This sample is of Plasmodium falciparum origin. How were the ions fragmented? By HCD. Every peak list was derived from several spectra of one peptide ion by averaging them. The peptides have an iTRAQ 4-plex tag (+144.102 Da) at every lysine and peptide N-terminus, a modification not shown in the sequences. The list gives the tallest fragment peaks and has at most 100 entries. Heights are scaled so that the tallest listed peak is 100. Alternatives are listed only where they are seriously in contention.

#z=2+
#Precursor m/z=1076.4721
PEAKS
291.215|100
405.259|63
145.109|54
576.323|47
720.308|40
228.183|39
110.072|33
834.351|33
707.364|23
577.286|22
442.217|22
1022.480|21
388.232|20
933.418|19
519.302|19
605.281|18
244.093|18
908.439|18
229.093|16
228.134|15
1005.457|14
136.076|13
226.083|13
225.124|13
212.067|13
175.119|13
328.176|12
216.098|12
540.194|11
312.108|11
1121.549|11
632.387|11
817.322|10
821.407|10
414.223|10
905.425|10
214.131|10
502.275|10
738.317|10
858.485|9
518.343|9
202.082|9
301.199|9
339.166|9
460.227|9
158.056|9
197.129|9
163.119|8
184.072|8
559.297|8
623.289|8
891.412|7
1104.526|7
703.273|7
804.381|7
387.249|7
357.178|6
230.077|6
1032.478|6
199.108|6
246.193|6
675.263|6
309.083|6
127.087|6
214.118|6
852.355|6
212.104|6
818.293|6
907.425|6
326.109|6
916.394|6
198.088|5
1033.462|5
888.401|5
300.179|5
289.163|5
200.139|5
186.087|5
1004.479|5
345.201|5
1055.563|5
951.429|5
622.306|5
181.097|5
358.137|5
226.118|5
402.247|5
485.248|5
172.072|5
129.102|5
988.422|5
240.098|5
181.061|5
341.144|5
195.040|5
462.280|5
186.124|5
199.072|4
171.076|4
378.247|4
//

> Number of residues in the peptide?
Peptide length = 16 residues.

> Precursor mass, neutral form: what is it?
It comes to 2150.930 Da, via (m/z − 1.00728) × 2.

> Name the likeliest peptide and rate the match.
S(+79.97)NNYDNVVNSNMGNNK
Match confidence: confident
Other contenders: none close

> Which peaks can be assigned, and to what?
imm Y 136.08; whole tag 145.11; internal-GN 172.07; internal-NS-H2O 184.07; internal-NV-CO 186.12; internal-NS 202.08; internal-NV 214.12; internal-NN 229.09; internal-DN 230.08; y(1) 291.22; b(1) 312.11; b(2)-H3PO4 328.18; y(2)-H2O 387.25; y(2)-NH3 388.23; y(2) 405.26; b(3)-H3PO4 442.22; y(3)-NH3 502.28; y(3) 519.30; b(3) 540.19; y(4)-NH3 559.30; y(4) 576.32; b(4)-H3PO4 605.28; y(5) 707.36; b(5)-H3PO4 720.31; y(6)-NH3 804.38; y(6) 821.41; b(6)-H3PO4 834.35; y(7)-NH3 891.41; y(7) 908.44; b(7)-H3PO4 933.42; y(8)-H2O 1004.48; y(8)-NH3 1005.46; y(8) 1022.48; y(9)-NH3 1104.53; y(9) 1121.55

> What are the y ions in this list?
y1, y2, y3, y4, y5, y6, y7, y8 and y9.

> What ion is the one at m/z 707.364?
The peak at m/z 707.364 is assigned to y(5), which represents the last 5 residues (MGNNK), charge 1+.

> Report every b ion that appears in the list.
b1 and b3.